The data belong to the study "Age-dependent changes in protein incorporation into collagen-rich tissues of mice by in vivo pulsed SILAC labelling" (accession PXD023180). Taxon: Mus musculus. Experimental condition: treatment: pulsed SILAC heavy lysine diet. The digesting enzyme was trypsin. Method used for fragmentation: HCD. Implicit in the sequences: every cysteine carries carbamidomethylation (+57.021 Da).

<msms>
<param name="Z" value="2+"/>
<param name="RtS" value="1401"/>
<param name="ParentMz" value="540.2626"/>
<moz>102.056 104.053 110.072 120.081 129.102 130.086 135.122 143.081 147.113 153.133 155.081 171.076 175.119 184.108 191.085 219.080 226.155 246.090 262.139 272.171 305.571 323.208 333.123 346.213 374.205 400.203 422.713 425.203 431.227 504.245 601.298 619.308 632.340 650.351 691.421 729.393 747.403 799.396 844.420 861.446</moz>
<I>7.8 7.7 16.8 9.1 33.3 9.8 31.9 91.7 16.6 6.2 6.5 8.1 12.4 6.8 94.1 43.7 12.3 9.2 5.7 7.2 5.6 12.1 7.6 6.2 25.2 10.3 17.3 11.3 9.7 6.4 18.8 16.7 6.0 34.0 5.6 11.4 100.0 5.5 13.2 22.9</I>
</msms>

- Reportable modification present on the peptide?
  No modifications to list.

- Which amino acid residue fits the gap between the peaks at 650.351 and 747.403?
  Taking the difference yields 97.052, in agreement with proline (P), residue mass 97.053.

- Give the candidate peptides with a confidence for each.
  SMNPPKYDK
Confidence: secure

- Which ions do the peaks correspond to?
  104.05 = immonium M; 129.10 = y(1)-H2O+; 130.09 = y(1)-NH3+; 147.11 = y(1)+; 191.09 = a(2)+; 219.08 = b(2)+; 226.16 = internal PK; 246.09 = internal MN; 262.14 = y(2)+; 323.21 = internal PPK; 333.12 = b(3)+; 374.21 = y(6)++; 422.71 = y(7)-NH3++; 425.20 = y(3)+; 431.23 = y(7)++; 504.25 = internal PKYD; 601.30 = internal PPKYD; 632.34 = y(5)-H2O+; 650.35 = y(5)+; 729.39 = y(6)-H2O+; 747.40 = y(6)+; 844.42 = y(7)-NH3+; 861.45 = y(7)+